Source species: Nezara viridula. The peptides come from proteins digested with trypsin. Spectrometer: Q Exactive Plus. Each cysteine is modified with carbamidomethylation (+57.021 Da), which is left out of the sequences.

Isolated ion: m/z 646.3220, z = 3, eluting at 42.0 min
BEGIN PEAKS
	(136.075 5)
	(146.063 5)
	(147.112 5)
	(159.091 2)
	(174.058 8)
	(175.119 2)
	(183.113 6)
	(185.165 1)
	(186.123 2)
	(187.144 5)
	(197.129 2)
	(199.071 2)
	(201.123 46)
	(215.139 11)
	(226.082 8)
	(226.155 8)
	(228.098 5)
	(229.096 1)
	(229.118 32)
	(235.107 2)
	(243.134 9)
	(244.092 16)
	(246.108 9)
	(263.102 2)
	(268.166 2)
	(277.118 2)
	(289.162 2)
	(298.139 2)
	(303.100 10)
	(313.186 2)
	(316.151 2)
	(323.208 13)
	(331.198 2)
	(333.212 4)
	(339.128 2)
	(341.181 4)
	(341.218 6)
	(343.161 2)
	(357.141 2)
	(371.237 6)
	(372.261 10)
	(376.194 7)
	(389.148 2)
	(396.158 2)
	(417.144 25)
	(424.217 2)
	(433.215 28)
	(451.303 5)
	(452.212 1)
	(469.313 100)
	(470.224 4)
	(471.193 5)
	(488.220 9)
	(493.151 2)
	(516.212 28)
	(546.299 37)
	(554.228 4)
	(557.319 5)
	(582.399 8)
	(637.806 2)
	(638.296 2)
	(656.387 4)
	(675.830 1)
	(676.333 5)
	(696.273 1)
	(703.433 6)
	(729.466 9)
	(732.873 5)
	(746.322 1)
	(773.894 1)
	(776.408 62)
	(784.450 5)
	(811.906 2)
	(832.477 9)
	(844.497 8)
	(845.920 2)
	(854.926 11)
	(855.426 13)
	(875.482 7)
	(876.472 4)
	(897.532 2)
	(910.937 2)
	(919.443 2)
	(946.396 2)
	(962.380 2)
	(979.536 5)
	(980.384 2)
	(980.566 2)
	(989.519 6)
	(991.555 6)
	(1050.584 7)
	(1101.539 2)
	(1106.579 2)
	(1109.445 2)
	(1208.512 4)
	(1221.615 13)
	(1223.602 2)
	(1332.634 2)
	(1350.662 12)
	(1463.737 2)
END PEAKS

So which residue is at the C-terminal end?
Lysine (K).

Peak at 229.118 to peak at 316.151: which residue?
They sit 87.033 apart, and that matches serine (S) (residue mass 87.032).

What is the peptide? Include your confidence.
VESGTLEDDFDFLPPKK
How sure: confident
Could also be: -

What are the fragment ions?
147.112  y1
201.123  a2
228.098  int. SGT-H2O
229.118  b2
246.108  int. SGT
298.139  b3-H2O
316.151  b3
323.208  int. PPK
372.261  y3
451.303  y4-H2O
469.313  y4
582.399  y5
675.830  y11²⁺
729.466  y6
773.894  y13-H2O²⁺
844.497  y7
845.920  y15-H2O²⁺
854.926  y15²⁺
855.426  y15²⁺ isotope
910.937  y16-NH3²⁺
919.443  y16²⁺
946.396  b9
991.555  y8
1106.579  y9
1208.512  b11
1221.615  y10
1332.634  y11-H2O
1350.662  y11
1463.737  y12

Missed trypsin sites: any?
1, C-terminal to K16.

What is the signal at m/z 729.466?
Ion y6 is the peak at m/z 729.466: the last 6 residues (FLPPKK), charge 1+.

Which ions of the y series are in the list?
y1, y3, y4, y5, y6, y7, y8, y9, y10, y11, y12, y15 and y16.